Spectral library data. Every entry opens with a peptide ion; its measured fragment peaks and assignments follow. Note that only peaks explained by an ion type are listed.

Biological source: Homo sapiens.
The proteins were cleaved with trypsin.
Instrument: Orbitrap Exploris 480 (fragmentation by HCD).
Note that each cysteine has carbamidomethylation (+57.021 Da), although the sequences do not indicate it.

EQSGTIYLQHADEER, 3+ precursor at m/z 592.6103
110.071 24 imm. H
136.075 15 imm. Y
175.119 13 y1
228.097 10 int(SGT-18)
240.097 66 b2-18
241.079 5 b2-17
246.108 12 int(SGT)
249.160 15 int(IY-28)
258.107 13 b2
277.154 12 int(IY)
304.160 16 y2
327.128 13 b3-18
359.192 8 int(SGTI)
378.666 16 y6(2+)
405.213 6 int(YLQ)
433.203 13 y3
433.691 12 y7-18(2+)
434.184 21 y7-17(2+)
442.696 11 y7(2+)
485.200 11 b5-18
499.235 22 y8(2+)
548.229 15 y4
580.769 100 y9(2+)
619.266 42 y5
637.308 47 y10(2+)
687.835 19 y11(2+)
707.334 6 y12-18(2+)
716.345 34 y12(2+)
750.855 14 y13-18(2+)
756.323 67 y6
759.862 72 y13(2+)
815.379 11 y14-17(2+)
866.378 6 y7-18
867.353 13 y7-17
884.383 40 y7
997.466 34 y8
1160.531 31 y9
How sure: 99%

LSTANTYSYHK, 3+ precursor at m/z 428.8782
110.071 32 imm. H
129.102 72 y1-18
130.087 16 y1-17
136.075 100 imm. Y
147.112 57 y1
173.128 55 a2
201.122 22 b2
284.170 49 y2
447.233 18 y3
456.712 24 y7(2+)
492.230 35 y8(2+)
534.266 90 y4
542.756 25 y9(2+)
577.757 19 y10-17(2+)
697.326 67 y5
798.378 40 y6
894.418 18 y7-18
895.399 16 y7-17
912.415 58 y7
983.455 35 y8
How sure: 99%

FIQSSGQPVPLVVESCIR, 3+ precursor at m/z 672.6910
120.081 88 imm. F
175.119 9 y1
233.165 24 a2
261.161 14 b2
310.212 7 int(VPL)
389.219 12 b3
535.266 11 y4
536.795 15 y9(2+)
664.309 20 y5
730.357 8 b7-18
748.362 40 b7
763.375 36 y6
862.442 28 y7
1072.582 100 y9
How sure: 99%

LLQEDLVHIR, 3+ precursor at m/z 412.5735
110.071 5 imm. H
175.118 17 y1
199.180 100 a2
213.134 6 y3(2+)
227.174 49 b2
288.201 17 y2
373.132 5 int(QED)
425.259 43 y3
496.265 51 y8-18(2+)
496.765 60 y8-17(2+)
505.276 9 y8(2+)
524.330 26 y4
561.813 9 y9(2+)
637.410 14 y5
752.442 27 y6
881.483 24 y7
How sure: 99%